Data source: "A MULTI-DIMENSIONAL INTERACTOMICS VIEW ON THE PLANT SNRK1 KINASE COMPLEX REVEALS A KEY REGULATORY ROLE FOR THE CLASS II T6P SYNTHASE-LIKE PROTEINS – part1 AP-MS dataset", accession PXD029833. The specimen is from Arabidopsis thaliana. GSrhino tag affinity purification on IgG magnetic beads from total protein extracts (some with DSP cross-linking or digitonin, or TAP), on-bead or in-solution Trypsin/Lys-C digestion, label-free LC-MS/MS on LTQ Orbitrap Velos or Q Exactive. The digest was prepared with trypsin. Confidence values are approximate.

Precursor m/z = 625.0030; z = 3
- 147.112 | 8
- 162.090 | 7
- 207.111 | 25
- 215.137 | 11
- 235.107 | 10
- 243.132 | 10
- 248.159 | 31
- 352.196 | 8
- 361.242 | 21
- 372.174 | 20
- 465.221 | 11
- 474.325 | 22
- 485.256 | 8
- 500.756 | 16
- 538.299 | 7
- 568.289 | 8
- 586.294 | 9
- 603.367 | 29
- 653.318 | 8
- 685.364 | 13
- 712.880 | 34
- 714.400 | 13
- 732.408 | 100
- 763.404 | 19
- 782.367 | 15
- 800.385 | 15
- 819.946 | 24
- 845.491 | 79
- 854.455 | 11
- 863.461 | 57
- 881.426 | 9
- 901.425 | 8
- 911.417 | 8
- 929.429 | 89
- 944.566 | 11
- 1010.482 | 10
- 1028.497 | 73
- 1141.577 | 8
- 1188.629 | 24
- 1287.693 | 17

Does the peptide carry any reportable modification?
No modifications to list.

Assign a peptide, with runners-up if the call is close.
FSLTHVDEVIEELLTK (0.99)

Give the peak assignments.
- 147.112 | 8 y(1)
- 162.090 | 7 ?
- 207.111 | 25 a(2)
- 215.137 | 11 int LT
- 235.107 | 10 b(2)
- 243.132 | 10 int IE
- 248.159 | 31 y(2)
- 352.196 | 8 int LTH
- 361.242 | 21 y(3)
- 372.174 | 20 int IEE
- 465.221 | 11 b(8)²⁺
- 474.325 | 22 y(4)
- 485.256 | 8 int IEEL
- 500.756 | 16 ?
- 538.299 | 7 ?
- 568.289 | 8 b(5)-H2O
- 586.294 | 9 b(5)
- 603.367 | 29 y(5)
- 653.318 | 8 ?
- 685.364 | 13 b(6)
- 712.880 | 34 y(12)²⁺
- 714.400 | 13 y(6)-H2O
- 732.408 | 100 y(6)
- 763.404 | 19 y(13)²⁺
- 782.367 | 15 ?
- 800.385 | 15 b(7)
- 819.946 | 24 y(14)²⁺
- 845.491 | 79 y(7)
- 854.455 | 11 y(15)-H2O²⁺
- 863.461 | 57 y(15)²⁺
- 881.426 | 9 ?
- 901.425 | 8 ?
- 911.417 | 8 b(8)-H2O
- 929.429 | 89 b(8)
- 944.566 | 11 y(8)
- 1010.482 | 10 b(9)-H2O
- 1028.497 | 73 b(9)
- 1141.577 | 8 b(10)
- 1188.629 | 24 y(10)
- 1287.693 | 17 y(11)

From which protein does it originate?
Pre-mRNA-splicing factor 38 (PRP38, Q8LB54), residues 139 to 154 (other genes whose proteins hold it: 1).

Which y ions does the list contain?
y1, y2, y3, y4, y5, y6, y7, y8, y10, y11, y12, y13, y14 and y15.

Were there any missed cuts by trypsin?
None present.

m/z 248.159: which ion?
m/z 248.159: y(2), the last 2 residues (TK), charge 1+.